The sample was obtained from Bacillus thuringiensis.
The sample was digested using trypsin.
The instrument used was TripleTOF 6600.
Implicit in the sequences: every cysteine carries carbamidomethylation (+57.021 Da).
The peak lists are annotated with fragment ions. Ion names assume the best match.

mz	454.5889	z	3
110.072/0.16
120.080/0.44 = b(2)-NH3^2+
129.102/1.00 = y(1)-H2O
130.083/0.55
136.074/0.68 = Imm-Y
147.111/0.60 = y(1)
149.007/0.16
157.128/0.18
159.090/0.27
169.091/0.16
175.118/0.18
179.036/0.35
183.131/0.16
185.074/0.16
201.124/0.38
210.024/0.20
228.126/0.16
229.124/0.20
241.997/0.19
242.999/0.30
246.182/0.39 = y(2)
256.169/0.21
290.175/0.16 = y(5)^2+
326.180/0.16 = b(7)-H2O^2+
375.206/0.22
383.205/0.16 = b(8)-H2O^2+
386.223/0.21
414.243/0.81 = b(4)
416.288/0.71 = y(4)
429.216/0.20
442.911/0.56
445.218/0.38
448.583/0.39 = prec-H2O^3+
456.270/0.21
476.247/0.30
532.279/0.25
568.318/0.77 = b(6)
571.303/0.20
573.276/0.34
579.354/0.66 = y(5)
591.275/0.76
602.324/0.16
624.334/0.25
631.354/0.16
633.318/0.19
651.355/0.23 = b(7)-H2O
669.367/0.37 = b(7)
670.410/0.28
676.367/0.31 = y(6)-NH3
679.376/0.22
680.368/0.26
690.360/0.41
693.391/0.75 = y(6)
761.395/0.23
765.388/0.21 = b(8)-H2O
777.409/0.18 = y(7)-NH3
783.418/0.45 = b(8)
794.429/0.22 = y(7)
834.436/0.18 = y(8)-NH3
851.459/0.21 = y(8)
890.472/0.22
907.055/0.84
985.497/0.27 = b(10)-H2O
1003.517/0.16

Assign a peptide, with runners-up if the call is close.
VRTGPGTNYGIVK
Estimated confidence: confident

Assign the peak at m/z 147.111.
m/z 147.111 is y(1): the last residue (K), charge 1+.

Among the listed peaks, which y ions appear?
y1, y2, y4, y5, y6, y7 and y8.